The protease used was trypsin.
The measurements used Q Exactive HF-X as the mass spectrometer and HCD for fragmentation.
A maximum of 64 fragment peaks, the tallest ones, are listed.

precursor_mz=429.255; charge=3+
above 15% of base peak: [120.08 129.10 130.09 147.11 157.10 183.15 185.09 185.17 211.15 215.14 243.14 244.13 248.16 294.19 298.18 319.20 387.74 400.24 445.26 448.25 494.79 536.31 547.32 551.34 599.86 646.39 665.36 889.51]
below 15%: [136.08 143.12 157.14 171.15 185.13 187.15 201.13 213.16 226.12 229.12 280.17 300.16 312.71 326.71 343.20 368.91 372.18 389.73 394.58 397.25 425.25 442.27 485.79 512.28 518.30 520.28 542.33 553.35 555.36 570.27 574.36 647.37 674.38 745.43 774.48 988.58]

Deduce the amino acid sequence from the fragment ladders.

The precursor at m/z 429.255 with charge 3+ has a neutral mass of 1284.743 Da.

Series: y; read from: C-terminus; start: water plus a proton (19.018):
y1 147.11: +128.09 = K
y2 248.16: +101.05 = T
y3 319.20: +71.04 = A
y4 448.25: +129.05 = E
y5 547.32: +99.07 = V
y6 646.39: +99.07 = V
y7 774.48: +128.09 = K
y8 889.51: +115.03 = D
y9 988.58: +99.07 = V
From the end of the y ladder to the whole peptide (MH+): 297.17 = an unresolved gap

b series, N-terminal end first, starting from the mass of a proton (1.007):
b2 185.09: +184.08 = a mass that would fit P + S
b3 298.18: +113.09 = L/I
b4 397.25: +99.07 = V
b5 512.28: +115.03 = D

That gives [184.08]LVDKVVEATK; these steps do not settle the rest. L stands for leucine or isoleucine, which have the same mass.

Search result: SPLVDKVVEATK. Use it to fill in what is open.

Gap 184.08 -> SP (184.085)
Peptide mass: 1284.729 Da (calculated).

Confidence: 99%
Fragment assignments:
a2: 157.10
y11+++: 400.24
y1-H2O: 129.10
y5: 547.32
y10++: 551.34
b2: 185.09
y9++: 494.79
y1: 147.11
internal LV-CO: 185.17
y4: 448.25
internal PL-CO: 183.15
y6: 646.39
y8: 889.51
y8++: 445.26
y3: 319.20
internal PL: 211.15
y1-NH3: 130.09
b3: 298.18
y2: 248.16
internal DK: 244.13
y11++: 599.86
y7++: 387.74
internal LV: 213.16
y7: 774.48
internal PLVD: 425.25
internal VDK: 343.20
internal VDKV: 442.27
internal VE-CO: 201.13
y9: 988.58
internal VE: 229.12
internal VEA: 300.16
b5: 512.28
b4: 397.25
y10-H2O++: 542.33
b3-H2O: 280.17
y9-H2O++: 485.79